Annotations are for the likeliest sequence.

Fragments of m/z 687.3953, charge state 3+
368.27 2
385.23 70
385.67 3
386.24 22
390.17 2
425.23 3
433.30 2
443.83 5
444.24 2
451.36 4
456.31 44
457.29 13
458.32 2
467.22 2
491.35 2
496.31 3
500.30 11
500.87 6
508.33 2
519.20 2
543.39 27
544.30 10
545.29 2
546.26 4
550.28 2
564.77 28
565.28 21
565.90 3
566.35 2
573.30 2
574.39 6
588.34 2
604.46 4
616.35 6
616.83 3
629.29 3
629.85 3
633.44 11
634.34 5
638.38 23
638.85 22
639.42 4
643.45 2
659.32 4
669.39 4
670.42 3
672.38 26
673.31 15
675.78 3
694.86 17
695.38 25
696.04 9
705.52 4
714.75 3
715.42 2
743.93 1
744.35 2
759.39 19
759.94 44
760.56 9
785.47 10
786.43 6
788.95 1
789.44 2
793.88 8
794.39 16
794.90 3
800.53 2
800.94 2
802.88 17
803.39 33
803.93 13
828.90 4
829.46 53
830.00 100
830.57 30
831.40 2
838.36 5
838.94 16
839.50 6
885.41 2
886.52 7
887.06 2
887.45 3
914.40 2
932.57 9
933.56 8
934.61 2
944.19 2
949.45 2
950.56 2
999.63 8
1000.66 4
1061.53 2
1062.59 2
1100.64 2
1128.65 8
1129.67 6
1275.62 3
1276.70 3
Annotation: {"y3": 385.23, "b1": 433.30, "y4": 456.31, "y4 M+1": 457.29, "b7 2+": 500.30, "y5": 543.39, "y5 M+1": 544.30, "b8 2+": 564.77, "b3": 633.44, "b3 M+1": 634.34, "b9 2+": 638.38, "y6": 672.38, "b10 2+": 695.38, "b11 2+": 759.39, "y7": 785.47, "y7 M+1": 786.43, "b12 2+": 803.39, "b5 or b13-H2O 2+": 829.46, "b13 2+": 838.94, "b6": 886.52, "y8": 932.57, "b7": 999.63, "b7 M+1": 1000.66, "y9": 1061.53, "y9 M+1": 1062.59, "b8": 1128.65, "b8 M+1": 1129.67}
Candidates, best first:
1. (+304.21)-QLSPVGLEFIESAPLR - 0.99
Elemental formula: C88[13C]7H155N21[15N]2O27
Intensity explained: 48%
Bond coverage: 10 of 15
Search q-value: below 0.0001
Source protein: Polyketide cyclase/dehydrase (KY5_0844, A0A291Q2N0)
Protein positions: 4-19

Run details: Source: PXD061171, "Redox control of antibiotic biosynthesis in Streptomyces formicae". The sample under study is from Streptomyces formicae. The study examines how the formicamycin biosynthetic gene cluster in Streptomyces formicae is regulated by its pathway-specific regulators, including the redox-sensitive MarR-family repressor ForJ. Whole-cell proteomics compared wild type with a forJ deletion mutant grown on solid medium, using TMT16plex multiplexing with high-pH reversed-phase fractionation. The sample: material: whole-cell biomass; medium: SFM agar; time: 5 days growth. Protein digestion was performed with trypsin. Spectra were recorded on Orbitrap Eclipse using CID fragmentation. Low-resolution MS/MS; allow 0.5 m/z on fragment masses.